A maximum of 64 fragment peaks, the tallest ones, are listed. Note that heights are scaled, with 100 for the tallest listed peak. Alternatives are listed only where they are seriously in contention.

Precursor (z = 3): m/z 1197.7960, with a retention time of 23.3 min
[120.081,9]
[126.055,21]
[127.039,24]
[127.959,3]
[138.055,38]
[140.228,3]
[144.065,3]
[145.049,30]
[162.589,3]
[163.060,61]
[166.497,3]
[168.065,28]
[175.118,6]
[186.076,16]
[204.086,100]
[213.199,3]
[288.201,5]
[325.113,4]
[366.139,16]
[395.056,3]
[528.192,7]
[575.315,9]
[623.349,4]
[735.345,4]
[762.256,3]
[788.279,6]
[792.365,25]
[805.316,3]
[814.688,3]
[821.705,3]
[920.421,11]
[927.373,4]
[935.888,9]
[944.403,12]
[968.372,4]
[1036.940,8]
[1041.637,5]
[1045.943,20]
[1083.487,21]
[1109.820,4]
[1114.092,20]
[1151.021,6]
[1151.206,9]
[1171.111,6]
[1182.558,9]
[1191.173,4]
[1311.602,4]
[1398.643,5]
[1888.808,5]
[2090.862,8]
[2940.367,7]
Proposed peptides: unknown
Neutral mass: 3590.366 Da

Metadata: The sample was obtained from Homo sapiens. The study characterises N-glycans occupying variable domain glycosylation sites of B cell receptors from patient-derived follicular lymphoma tumours, with chronic lymphocytic leukemia B cell clones as comparators. Immunoglobulins (IgG and IgM BCRs) were separated on gels and bands were digested and analysed by glycopeptide LC-MS; molecular dynamics relates glycan processing to site accessibility. Sample details: material: B cell receptor immunoglobulin (gel band); isotype: IgG. Enzyme used for proteolysis: trypsin. The measurements were made on Orbitrap Exploris 480.